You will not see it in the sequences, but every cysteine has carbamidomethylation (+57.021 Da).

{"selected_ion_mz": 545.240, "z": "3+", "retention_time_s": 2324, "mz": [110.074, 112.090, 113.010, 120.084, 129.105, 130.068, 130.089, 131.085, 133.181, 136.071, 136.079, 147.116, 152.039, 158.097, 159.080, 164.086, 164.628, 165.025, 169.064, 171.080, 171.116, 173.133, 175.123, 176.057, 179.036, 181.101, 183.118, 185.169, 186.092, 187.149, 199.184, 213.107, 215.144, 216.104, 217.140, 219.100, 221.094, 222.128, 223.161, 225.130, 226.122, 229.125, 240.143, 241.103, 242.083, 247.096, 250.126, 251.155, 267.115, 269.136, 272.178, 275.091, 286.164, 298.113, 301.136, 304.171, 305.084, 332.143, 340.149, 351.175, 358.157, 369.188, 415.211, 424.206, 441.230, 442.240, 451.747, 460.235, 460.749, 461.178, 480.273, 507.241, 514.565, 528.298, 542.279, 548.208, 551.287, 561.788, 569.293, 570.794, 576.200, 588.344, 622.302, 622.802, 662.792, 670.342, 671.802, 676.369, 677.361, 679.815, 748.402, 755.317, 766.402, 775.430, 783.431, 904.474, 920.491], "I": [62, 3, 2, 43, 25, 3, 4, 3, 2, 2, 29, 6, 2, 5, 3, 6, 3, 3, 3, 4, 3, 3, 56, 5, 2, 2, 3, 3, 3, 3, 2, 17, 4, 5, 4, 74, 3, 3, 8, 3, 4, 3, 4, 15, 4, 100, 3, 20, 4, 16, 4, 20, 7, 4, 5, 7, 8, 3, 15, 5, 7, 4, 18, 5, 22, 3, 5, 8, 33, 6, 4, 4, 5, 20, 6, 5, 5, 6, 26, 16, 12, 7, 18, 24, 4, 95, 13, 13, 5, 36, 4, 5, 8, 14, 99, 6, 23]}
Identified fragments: 542.279 y(8)^2, 110.074 H immonium
Hits:
* AFN[Deamidated]CGYHLTQHER (40%)
* AFNCGYHLTQHER as its M+1 isotope (15%)
* AFNCGYHLTQ[Deamidated]HER (5%)

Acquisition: Sample origin: Homo sapiens. The peptides result from digestion with trypsin. Fragment ions were generated by HCD.